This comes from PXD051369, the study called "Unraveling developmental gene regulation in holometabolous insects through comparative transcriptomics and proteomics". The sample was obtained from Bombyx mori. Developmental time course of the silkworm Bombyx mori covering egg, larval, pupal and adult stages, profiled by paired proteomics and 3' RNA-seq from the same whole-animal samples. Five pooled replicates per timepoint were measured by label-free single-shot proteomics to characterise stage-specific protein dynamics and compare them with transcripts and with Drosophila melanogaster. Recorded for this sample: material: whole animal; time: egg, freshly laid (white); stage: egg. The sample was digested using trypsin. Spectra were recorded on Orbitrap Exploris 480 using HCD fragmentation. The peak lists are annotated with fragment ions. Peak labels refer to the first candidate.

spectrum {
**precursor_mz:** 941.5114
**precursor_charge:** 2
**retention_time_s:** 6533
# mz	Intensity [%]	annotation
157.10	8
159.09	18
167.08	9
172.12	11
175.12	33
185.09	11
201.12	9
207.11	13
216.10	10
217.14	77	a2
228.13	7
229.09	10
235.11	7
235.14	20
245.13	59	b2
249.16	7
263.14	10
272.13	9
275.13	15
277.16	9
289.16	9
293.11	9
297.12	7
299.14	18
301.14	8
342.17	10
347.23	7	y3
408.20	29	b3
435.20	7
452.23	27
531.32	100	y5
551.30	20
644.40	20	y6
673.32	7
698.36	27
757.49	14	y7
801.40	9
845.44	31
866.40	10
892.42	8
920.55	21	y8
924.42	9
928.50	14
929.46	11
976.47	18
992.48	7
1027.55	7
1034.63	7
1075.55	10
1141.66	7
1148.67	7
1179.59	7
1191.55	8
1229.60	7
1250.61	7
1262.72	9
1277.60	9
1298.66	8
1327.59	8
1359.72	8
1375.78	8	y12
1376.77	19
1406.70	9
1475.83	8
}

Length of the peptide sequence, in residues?
It contains 16 residues.

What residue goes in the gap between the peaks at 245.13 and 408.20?
The gap equals 163.07 and corresponds to tyrosine (Y), which has a residue mass of 163.06.

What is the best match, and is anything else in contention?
{"MIYVNNNLYLLPSSLK": 0.99}

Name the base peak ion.
You are looking at y5 at m/z 531.32, which corresponds to the last 5 residues (PSSLK), charge 1+.

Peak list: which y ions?
y3, y5, y6, y7, y8 and y12.

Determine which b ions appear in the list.
b2 and b3.